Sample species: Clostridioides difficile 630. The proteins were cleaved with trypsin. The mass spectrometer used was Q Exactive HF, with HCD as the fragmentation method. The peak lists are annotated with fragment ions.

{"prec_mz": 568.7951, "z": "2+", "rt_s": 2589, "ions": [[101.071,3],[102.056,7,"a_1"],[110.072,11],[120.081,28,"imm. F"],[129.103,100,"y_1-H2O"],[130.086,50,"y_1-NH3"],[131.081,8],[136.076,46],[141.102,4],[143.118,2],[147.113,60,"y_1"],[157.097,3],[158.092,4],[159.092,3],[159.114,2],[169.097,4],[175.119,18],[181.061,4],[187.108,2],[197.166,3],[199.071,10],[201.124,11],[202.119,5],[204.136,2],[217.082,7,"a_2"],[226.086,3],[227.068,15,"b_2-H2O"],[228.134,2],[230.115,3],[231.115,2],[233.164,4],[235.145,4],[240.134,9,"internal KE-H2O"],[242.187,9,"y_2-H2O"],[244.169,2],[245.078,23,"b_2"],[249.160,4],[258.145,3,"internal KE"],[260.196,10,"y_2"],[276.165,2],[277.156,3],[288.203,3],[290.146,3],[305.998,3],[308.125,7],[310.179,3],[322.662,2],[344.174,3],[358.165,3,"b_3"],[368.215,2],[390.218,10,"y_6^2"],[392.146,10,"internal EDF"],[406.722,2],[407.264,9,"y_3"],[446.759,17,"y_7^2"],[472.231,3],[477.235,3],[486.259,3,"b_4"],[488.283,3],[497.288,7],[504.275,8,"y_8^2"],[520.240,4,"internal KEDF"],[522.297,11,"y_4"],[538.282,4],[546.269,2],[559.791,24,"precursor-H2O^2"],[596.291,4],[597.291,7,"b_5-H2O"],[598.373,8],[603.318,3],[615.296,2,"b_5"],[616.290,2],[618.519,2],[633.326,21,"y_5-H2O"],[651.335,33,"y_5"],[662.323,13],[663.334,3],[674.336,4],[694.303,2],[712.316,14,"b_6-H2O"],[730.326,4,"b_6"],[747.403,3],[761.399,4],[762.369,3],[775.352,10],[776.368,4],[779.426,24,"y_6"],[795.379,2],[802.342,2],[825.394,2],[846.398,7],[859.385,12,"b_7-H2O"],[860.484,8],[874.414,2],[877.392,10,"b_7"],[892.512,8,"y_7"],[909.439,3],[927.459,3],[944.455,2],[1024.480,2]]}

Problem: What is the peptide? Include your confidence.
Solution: EDLKEDFIK
Estimated confidence: 99%

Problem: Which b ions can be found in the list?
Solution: b2, b3, b4, b5, b6 and b7.

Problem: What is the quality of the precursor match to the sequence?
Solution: The theoretical value, m/z 568.7953, yields a relative error of -0.4 ppm.